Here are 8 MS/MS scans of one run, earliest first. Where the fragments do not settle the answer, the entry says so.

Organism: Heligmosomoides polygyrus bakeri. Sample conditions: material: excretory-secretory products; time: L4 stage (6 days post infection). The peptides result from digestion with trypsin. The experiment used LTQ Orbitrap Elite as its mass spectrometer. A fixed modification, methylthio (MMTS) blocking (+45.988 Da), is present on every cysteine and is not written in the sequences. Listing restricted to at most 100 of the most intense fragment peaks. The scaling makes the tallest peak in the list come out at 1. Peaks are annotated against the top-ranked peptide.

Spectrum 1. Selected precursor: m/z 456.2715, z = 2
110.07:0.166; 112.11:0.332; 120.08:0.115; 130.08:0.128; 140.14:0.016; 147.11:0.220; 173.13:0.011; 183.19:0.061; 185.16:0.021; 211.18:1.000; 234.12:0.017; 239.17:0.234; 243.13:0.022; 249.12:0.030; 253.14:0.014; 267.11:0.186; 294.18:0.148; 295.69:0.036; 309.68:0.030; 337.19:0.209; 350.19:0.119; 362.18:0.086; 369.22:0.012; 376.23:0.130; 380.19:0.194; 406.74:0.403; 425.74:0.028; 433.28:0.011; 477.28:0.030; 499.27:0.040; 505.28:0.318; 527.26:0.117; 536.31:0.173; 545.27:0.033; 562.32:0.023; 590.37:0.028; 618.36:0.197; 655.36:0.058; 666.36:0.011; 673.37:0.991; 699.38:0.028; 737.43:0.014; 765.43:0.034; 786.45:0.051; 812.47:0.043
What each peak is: Imm-H = 110.07 | Imm-F = 120.08 | y1-NH3 = 130.08 | y1 = 147.11 | a2 = 211.18 | internal-EL = 243.13 | b4²⁺ = 253.14 | internal-HE = 267.11 | y2 = 294.18 | b5²⁺ = 309.68 | y5²⁺ = 337.19 | internal-LHE-H2O = 362.18 | b3 = 376.23 | internal-LHE = 380.19 | a4 = 477.28 | b4 = 505.28 | internal-HELF = 527.26 | y4 = 536.31 | a5 = 590.37 | b5 = 618.36 | y5-H2O = 655.36 | y5 = 673.37 | a6 = 737.43 | b6 = 765.43 | y6 = 786.45
Putative peptide: [Delta:H(2)C(2)]-VLHELFK
Chance of being right: 70%
Competing matches: none in contention
Precursor neutral mass: 910.528 Da

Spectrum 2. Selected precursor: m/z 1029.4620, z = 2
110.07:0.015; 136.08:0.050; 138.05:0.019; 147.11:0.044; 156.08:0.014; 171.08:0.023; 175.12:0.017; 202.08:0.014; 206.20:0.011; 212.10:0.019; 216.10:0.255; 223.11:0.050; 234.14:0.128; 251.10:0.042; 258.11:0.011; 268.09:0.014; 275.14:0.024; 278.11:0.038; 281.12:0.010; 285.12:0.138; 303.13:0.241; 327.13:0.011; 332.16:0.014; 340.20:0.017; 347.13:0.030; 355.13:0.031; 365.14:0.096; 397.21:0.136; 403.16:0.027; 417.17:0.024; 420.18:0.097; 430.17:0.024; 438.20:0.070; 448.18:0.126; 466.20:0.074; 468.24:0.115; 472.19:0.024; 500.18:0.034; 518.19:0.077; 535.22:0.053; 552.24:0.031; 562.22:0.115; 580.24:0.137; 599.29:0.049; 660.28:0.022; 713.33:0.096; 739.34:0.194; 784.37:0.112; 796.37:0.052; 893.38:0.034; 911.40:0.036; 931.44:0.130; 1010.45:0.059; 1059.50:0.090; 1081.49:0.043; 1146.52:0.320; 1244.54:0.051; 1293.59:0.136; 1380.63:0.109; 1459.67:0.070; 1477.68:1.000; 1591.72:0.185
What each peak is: Imm-Y = 136.08 | y1 = 147.11 | internal-NS = 202.08 | internal-NP = 212.10 | b2 = 216.10 | internal-SY-CO = 223.11 | y2 = 234.14 | internal-SY = 251.10 | a3 = 275.14 | internal-YN = 278.11 | b3-H2O = 285.12 | b3 = 303.13 | internal-PSF = 332.16 | internal-NSY-H2O = 347.13 | internal-NSY = 365.14 | y3 = 397.21 | a4 = 438.20 | b4-H2O = 448.18 | b4 = 466.20 | y4 = 468.24 | a5 = 552.24 | b5-H2O = 562.22 | b5 = 580.24 | y5 = 599.29 | y6 = 713.33 | y13²⁺ = 739.34 | y7 = 784.37 | y14²⁺ = 796.37 | b8-H2O = 893.38 | b8 = 911.40 | y8 = 931.44 | y9 = 1059.50 | y10 = 1146.52 | y11 = 1293.59 | y12 = 1380.63 | y13-H2O = 1459.67 | y13 = 1477.68 | y14 = 1591.72
Putative peptide: TNSYNPSFSQFANMAYSK as its M+1 isotope
Chance of being right: 99%
Competing matches: none in contention
Intensity explained: 86%
Precursor neutral mass: 2056.909 Da (M+1 peak)

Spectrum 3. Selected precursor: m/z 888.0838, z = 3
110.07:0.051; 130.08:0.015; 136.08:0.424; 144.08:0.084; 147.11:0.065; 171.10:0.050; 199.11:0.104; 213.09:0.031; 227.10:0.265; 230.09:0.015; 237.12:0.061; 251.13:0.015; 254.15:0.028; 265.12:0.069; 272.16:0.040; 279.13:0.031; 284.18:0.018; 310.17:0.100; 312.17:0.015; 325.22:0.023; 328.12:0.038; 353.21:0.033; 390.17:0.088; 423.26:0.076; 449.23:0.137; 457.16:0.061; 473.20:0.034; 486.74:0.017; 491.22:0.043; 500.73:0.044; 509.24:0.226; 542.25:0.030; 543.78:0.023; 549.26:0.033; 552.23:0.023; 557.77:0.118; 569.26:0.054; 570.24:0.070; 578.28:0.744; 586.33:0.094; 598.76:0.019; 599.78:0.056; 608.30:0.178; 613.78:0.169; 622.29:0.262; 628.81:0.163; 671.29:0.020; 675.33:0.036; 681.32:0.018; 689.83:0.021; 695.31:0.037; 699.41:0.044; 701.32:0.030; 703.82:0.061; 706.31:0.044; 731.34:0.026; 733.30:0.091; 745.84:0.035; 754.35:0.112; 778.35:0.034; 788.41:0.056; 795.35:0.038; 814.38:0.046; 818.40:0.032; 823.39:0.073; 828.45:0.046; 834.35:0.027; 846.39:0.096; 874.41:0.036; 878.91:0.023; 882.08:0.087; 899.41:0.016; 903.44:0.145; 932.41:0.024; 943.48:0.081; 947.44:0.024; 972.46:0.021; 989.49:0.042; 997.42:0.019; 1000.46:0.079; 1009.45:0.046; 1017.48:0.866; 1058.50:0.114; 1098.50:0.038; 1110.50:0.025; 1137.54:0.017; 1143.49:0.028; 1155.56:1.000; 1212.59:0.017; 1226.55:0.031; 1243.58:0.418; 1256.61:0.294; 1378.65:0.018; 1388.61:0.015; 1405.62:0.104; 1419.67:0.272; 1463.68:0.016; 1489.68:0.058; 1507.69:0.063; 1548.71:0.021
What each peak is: Imm-Y = 136.08 | y1 = 147.11 | internal-PT = 199.11 | internal-TGI-H2O = 254.15 | internal-TGI = 272.16 | y2 = 310.17 | y3 = 423.26 | b9-NH3²⁺ = 500.73 | b9²⁺ = 509.24 | y10-H2O²⁺ = 569.26 | y10²⁺ = 578.28 | y11²⁺ = 628.81 | b13-NH3²⁺ = 695.31 | b13²⁺ = 703.82 | b14-NH3²⁺ = 745.84 | b14²⁺ = 754.35 | y15-H2O²⁺ = 814.38 | y15²⁺ = 823.39 | p-H2O³⁺ = 882.08 | b8-NH3 = 899.41 | b17²⁺ = 903.44 | a9 = 989.49 | b9-NH3 = 1000.46 | b9 = 1017.48 | y10-H2O = 1137.54 | y10 = 1155.56 | y11 = 1256.61 | b14-H2O = 1489.68 | b14 = 1507.69
Putative peptide: ERPTGILCTFGGQTALNCAVDLYK
Chance of being right: 45%
Competing matches: none in contention
Precursor neutral mass: 2661.230 Da

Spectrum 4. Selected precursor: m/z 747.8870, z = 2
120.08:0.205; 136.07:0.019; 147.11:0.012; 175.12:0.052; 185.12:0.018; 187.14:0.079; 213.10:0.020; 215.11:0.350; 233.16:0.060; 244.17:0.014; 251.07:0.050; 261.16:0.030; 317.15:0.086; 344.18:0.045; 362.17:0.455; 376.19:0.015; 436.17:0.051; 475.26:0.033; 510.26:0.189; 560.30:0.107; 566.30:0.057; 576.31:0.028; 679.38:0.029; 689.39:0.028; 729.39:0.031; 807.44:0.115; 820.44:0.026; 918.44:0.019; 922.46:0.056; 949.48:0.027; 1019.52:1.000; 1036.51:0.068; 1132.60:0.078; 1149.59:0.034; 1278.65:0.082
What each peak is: Imm-F = 120.08 | y1 = 175.12 | b3 = 362.17 | b4 = 475.26 | y9²⁺ = 510.26 | y5 = 679.38 | y7 = 807.44 | y8 = 922.46 | y9 = 1019.52 | y10 = 1132.60
Putative peptide: DVFLPDGALLYDR as its M+1 isotope
Chance of being right: 99%
Competing matches: none in contention
Intensity explained: 62%
Precursor neutral mass: 1493.759 Da (M+1 peak)

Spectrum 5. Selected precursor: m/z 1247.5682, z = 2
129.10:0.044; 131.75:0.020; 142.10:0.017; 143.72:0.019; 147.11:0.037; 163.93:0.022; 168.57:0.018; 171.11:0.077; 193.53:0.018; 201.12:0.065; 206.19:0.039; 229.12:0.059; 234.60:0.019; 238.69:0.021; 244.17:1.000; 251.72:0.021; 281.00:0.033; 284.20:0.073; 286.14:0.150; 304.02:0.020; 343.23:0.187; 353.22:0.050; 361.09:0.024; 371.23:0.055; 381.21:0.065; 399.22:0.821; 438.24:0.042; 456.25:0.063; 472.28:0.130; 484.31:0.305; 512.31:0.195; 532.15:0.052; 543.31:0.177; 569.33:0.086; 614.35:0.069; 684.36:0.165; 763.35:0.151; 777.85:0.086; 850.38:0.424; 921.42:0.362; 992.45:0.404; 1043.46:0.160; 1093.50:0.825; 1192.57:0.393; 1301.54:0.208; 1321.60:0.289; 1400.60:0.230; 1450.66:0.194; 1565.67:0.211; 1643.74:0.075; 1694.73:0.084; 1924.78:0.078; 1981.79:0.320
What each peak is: y1-H2O = 129.10 | y1 = 147.11 | b2 = 171.11 | internal-LD = 229.12 | y2 = 244.17 | b3 = 284.20 | internal-GLD = 286.14 | y3 = 343.23 | a4 = 371.23 | b4-H2O = 381.21 | b4 = 399.22 | y4 = 472.28 | a5 = 484.31 | b5 = 512.31 | y5 = 543.31 | b6 = 569.33 | y6 = 614.35 | b7 = 684.36 | y7 = 763.35 | y8 = 850.38 | y9 = 921.42 | y10 = 992.45 | b10 = 1043.46 | y11 = 1093.50 | y12 = 1192.57 | b12 = 1301.54 | y13 = 1321.60 | b13 = 1400.60 | y14 = 1450.66 | y15 = 1565.67 | b16 = 1643.74 | y16 = 1694.73 | y18 = 1924.78 | y19 = 1981.79
Putative peptide: LGLDIGDDEDEEVTAASCAAEVPK as its M+1 isotope
Chance of being right: 90%
Competing matches: none in contention
Intensity explained: 93%
Precursor neutral mass: 2493.122 Da (M+1 peak)

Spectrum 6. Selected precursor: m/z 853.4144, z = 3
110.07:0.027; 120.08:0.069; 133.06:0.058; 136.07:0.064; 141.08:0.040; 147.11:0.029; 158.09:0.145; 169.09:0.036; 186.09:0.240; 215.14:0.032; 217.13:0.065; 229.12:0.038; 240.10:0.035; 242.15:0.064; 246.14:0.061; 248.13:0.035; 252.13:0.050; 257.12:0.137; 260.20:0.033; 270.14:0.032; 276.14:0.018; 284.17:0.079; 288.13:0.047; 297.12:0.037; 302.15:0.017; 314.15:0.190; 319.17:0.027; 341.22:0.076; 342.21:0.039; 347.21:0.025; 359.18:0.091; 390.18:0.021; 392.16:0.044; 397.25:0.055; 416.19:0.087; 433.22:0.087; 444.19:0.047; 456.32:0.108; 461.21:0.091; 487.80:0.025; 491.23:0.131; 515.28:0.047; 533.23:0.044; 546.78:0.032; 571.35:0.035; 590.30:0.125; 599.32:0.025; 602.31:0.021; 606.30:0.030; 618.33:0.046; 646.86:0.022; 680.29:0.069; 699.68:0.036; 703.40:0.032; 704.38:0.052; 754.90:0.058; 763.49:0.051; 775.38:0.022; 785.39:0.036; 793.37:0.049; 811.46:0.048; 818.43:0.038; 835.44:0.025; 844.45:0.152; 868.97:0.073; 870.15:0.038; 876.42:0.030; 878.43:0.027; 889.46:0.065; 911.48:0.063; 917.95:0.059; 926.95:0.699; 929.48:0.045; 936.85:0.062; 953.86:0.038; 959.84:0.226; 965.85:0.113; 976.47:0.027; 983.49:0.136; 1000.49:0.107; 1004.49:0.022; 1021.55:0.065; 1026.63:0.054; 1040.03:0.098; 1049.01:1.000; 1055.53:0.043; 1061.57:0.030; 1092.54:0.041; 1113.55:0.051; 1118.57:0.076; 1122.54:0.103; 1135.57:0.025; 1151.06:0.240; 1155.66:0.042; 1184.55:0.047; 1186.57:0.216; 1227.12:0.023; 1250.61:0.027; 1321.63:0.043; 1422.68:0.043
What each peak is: Imm-H = 110.07 | Imm-F = 120.08 | Imm-Y = 136.07 | y1 = 147.11 | a2 = 158.09 | b2 = 186.09 | internal-LT = 215.14 | internal-DI = 229.12 | b3-NH3 = 240.10 | b3 = 257.12 | internal-AGF = 276.14 | y2 = 284.17 | b4-NH3 = 297.12 | internal-GFP = 302.15 | b4 = 314.15 | a5 = 433.22 | b5-NH3 = 444.19 | b5 = 461.21 | y5 = 599.32 | y6 = 785.39 | y15²⁺ = 878.43 | y16-H2O²⁺ = 917.95 | y16²⁺ = 926.95 | y17²⁺ = 1000.49 | y18²⁺ = 1049.01 | y9 = 1055.53 | y19-H2O²⁺ = 1113.55 | y19²⁺ = 1122.54 | b11 = 1135.57 | y20²⁺ = 1151.06 | y10 = 1184.55 | y21²⁺ = 1186.57 | y11 = 1321.63 | y12 = 1422.68
Putative peptide: NAAGFPFPGYLTHEAAQWSDIHK as its M+1 isotope
Chance of being right: 99%
Competing matches: none in contention
Intensity explained: 53%
Precursor neutral mass: 2557.221 Da (M+1 peak)

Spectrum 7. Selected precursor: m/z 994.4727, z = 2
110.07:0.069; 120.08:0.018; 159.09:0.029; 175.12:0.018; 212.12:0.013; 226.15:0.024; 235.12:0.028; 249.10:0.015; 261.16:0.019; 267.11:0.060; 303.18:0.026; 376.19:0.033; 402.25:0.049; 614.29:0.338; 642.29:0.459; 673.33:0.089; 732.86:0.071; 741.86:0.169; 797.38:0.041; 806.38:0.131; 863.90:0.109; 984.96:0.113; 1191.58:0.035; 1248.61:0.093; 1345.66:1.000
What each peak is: Imm-H = 110.07 | Imm-F = 120.08 | y1 = 175.12 | internal-HP = 235.12 | internal-EH-H2O = 249.10 | b2 = 261.16 | internal-EH = 267.11 | y3 = 303.18 | b3 = 376.19 | y4 = 402.25 | a5 = 614.29 | b5 = 642.29 | y13²⁺ = 673.33 | y14-H2O²⁺ = 732.86 | y14²⁺ = 741.86 | y15-H2O²⁺ = 797.38 | y15²⁺ = 806.38 | y16²⁺ = 863.90 | p-H2O²⁺ = 984.96 | y11 = 1191.58 | y12 = 1248.61 | y13 = 1345.66
Putative peptide: FLDEHPGGCEVLLEVAGR as its M+1 isotope
Chance of being right: 99%
Competing matches: none in contention
Intensity explained: 98%
Precursor neutral mass: 1986.931 Da (M+1 peak)

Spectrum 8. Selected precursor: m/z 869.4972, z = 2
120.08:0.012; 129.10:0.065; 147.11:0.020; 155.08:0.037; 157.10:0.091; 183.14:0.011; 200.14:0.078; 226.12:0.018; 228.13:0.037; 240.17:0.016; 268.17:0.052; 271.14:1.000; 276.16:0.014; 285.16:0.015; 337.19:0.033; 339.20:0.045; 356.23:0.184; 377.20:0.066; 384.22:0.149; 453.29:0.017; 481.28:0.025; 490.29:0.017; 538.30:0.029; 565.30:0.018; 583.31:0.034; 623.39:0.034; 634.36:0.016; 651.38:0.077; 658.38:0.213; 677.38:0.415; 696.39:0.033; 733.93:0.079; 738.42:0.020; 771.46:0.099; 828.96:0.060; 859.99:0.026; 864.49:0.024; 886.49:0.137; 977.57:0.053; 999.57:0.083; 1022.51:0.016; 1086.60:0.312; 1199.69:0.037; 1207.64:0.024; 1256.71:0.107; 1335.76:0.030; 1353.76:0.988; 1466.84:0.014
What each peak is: a2 = 129.10 | y1 = 147.11 | internal-PG = 155.08 | b2 = 157.10 | internal-NL-CO = 200.14 | internal-NL = 228.13 | internal-LPG = 268.17 | b3 = 271.14 | y2 = 276.16 | a4 = 356.23 | y3 = 377.20 | b4 = 384.22 | b5 = 481.28 | y4 = 490.29 | b6 = 538.30 | internal-PGISID = 583.31 | a7 = 623.39 | b7-NH3 = 634.36 | b7 = 651.38 | y6 = 658.38 | y13²⁺ = 677.38 | y14²⁺ = 733.93 | b8 = 738.42 | y7 = 771.46 | p-H2O²⁺ = 859.99 | y8 = 886.49 | y9 = 999.57 | y10 = 1086.60 | y11 = 1199.69 | y12 = 1256.71 | y13-H2O = 1335.76 | y13 = 1353.76 | y14 = 1466.84
Putative peptide: GVNLPGISIDLPAITEK as its M+1 isotope
Chance of being right: 99%
Competing matches: none in contention
Intensity explained: 92%
Precursor neutral mass: 1736.980 Da (M+1 peak)